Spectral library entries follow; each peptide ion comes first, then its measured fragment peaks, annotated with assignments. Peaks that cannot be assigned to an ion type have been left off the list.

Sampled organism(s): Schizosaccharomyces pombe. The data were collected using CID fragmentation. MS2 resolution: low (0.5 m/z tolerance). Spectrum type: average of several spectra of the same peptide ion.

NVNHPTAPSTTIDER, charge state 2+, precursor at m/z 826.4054
```text
304.2,"23" y2
419.1,"3" y3
437.2,"5" a4
465.3,"15" b4
466.3,"2" b4 isotope
594.5,"4" y11 2+
646.4,"2" b6-NH3
653.9,"9" y12-H2O 2+
663.1,"9" y12 2+
720.0,"12" y13 2+
734.4,"13" y6 or b7
769.5,"3" y14 2+
918.5,"36" y8
919.6,"12" y8 isotope
989.4,"8" y9
990.5,"3" y9 isotope
1090.6,"7" y10
1091.5,"3" y10 isotope
1187.6,"100" y11
1188.6,"37" y11 isotope
1324.7,"2" y12
1325.8,"2" y12 isotope
1330.8,"5" b13-H2O
1331.6,"12" b13-NH3
1332.6,"5" b13-NH3 isotope
1348.6,"30" b13
1349.6,"14" b13 isotope
1477.6,"3" b14
```
Chance of being right: 0.99

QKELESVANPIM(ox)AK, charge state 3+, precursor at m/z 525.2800
```text
288.3,"15" y5 2+
345.1,"9" y6 2+
365.2,"3" y3
380.8,"9" y7 2+
407.8,"16" b7 2+
434.4,"20" b8-H2O 2+
443.2,"12" b8 2+
482.7,"18" y13 3+
499.4,"4" b4
500.3,"29" b9 2+
575.3,"100" y5
576.3,"19" y5 isotope
628.4,"5" b5
629.4,"2" b5 isotope
689.4,"58" y6
690.4,"18" y6 isotope
760.4,"27" y7
761.4,"12" y7 isotope
814.5,"10" b7
815.5,"4" b7 isotope
885.5,"7" b8
886.5,"2" b8 isotope
999.5,"3" b9
```
Chance of being right: 0.99

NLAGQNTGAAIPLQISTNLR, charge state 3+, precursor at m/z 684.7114
```text
288.3,"8" y2
402.3,"8" y3
449.8,"11" b10 2+
503.4,"28" y4
506.3,"24" b11 2+
521.4,"100" y9 2+
578.0,"10" y10 2+
590.4,"31" y5
591.3,"7" y5 isotope
611.4,"8" b13 2+
675.5,"33" b14 2+
703.4,"16" y6
704.5,"5" y6 isotope
732.1,"39" b15 2+
756.4,"13" b8
757.5,"6" b8 isotope
775.5,"15" b16 2+
827.5,"6" b9
831.5,"13" y7
832.5,"5" y7 isotope
877.6,"15" y17 2+
883.2,"9" b18 2+
898.4,"41" b10
899.5,"12" b10 isotope
913.0,"35" y18 2+
939.5,"19" b19 2+
1011.5,"63" b11
1012.5,"21" b11 isotope
1041.5,"73" y9
1042.6,"25" y9 isotope
```
Chance of being right: 0.99

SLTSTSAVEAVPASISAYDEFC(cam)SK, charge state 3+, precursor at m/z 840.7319
```text
394.3,"12" y3
541.4,"13" y4
670.3,"9" y5
689.5,"6" y12 2+
708.0,"9" b15 2+
737.9,"100" y13 2+
742.5,"7" b16-H2O 2+
747.5,"13" b8
768.3,"11" y6-NH3
785.4,"21" y6
787.6,"40" y14 2+
868.8,"6" b18 2+
876.3,"9" b9
887.4,"21" y16 2+
936.9,"12" y17 2+
947.5,"16" b10
948.4,"44" y7
949.5,"9" y7 isotope
972.4,"7" y18 2+
1019.5,"13" y8
1028.4,"31" b11-H2O
1046.5,"48" b11
1047.5,"12" b11 isotope
1064.0,"13" b21 2+
1066.6,"7" y20 2+
1106.4,"24" y9
1107.4,"12" y9 isotope
1110.1,"7" y21 2+
1144.2,"11" b22 2+
1160.7,"14" y22 2+
1187.8,"9" b23 2+
1474.7,"11" y13
```
Chance of being right: 0.99

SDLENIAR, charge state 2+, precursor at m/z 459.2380
```text
157.1,"8" y1-H2O
175.1,"17" y1 or a2
203.0,"18" b2
246.1,"44" y2
298.1,"5" b3-H2O
316.1,"11" b3
358.3,"44" y6 2+
473.3,"87" y4
474.3,"10" y4 isotope
541.2,"5" b5-H2O
602.3,"100" y5
603.4,"12" y5 isotope
654.2,"9" b6-H2O
655.3,"15" b6-NH3
672.4,"16" b6
673.4,"3" b6 isotope
715.4,"74" y6
716.5,"11" y6 isotope
725.3,"7" b7-H2O
743.3,"5" b7
```
Chance of being right: 0.99

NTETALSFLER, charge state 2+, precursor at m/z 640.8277
```text
216.1,"4" b2
304.2,"7" y2
417.3,"7" y3
428.2,"3" b4-H2O
446.2,"3" b4
499.3,"10" b5-H2O
564.3,"20" y4
612.3,"17" b6-H2O
630.2,"21" b6
632.1,"100" precursor-H2O 2+
651.3,"26" y5
652.4,"4" y5 isotope
699.3,"7" b7-H2O
764.4,"31" y6
765.5,"4" y6 isotope
835.4,"16" y7
846.4,"6" b8-H2O
936.5,"24" y8
937.4,"3" y8 isotope
959.4,"4" b9-H2O
977.4,"6" b9
1065.6,"17" y9
1066.5,"3" y9 isotope
1106.5,"5" b10
```
Chance of being right: 0.99